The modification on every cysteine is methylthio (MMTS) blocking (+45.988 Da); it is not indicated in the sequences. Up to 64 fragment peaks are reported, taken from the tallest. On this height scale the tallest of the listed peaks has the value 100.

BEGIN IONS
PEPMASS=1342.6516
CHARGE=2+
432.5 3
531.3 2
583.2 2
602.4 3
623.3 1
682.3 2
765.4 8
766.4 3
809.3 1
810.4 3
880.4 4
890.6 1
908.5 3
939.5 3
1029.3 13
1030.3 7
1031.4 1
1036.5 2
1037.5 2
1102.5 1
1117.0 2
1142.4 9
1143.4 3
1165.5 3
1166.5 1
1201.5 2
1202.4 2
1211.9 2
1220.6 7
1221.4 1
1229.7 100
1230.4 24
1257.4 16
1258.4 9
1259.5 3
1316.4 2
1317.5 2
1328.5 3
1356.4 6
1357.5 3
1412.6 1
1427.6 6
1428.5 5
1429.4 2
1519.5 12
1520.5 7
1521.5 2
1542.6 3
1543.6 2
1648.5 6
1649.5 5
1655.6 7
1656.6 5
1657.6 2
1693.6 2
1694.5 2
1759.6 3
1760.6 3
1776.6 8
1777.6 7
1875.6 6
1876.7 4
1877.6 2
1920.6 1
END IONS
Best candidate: ILPEGIGEVQEYVDICDYAVGLSR [99%]
Chemical formula: C118H186N28O39S2
Error: +0.5 ppm
Intensity explained: 76%
Bonds covered: 11 of 23
Protein match: aldehyde dehydrogenase (NAD(+)) (BEMITA_LOCUS9541, A0A9P0C9D1)
Protein's organism: Bemisia tabaci
Observed mass: 2683.289 Da
Residues whose order the peaks leave open: P3-E8, C16-D17, A19-R24
Peak identities: 602.4 [y6] | 765.4 [y7] | 1029.3 [y9] | 1142.4 [y10] | 1257.4 [y11] | 1356.4 [y12] | 1519.5 [y13] | 1648.5 [y14] | 1776.6 [y15] | 1875.6 [y16] | 1229.7 [y22^2] | 908.5 [b9] | 1165.5 [b11] | 1328.5 [b12] | 1427.6 [b13] | 1542.6 [b14] | 1655.6 [b15] | 1759.6 [y15-NH3] | 766.4 [y7+i] | 1030.3 [y9+i] | 1143.4 [y10+i] | 1166.5 [b11+i] | 1258.4 [y11+i] | 1357.5 [y12+i] | 1428.5 [b13+i] | 1520.5 [y13+i] | 1543.6 [b14+i] | 1649.5 [y14+i] | 1656.6 [b15+i] | 1760.6 [y15-NH3+i] | 1777.6 [y15+i] | 1876.7 [y16+i]

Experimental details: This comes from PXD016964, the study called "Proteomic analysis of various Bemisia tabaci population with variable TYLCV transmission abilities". Origin (species): Bemisia tabaci. Experimental condition: material: whole adult insects; medium: cotton seedlings. Digestion enzyme: trypsin. For these measurements the instrument was LTQ Orbitrap Velos. The fragment scans are low resolution (about ±0.5 m/z).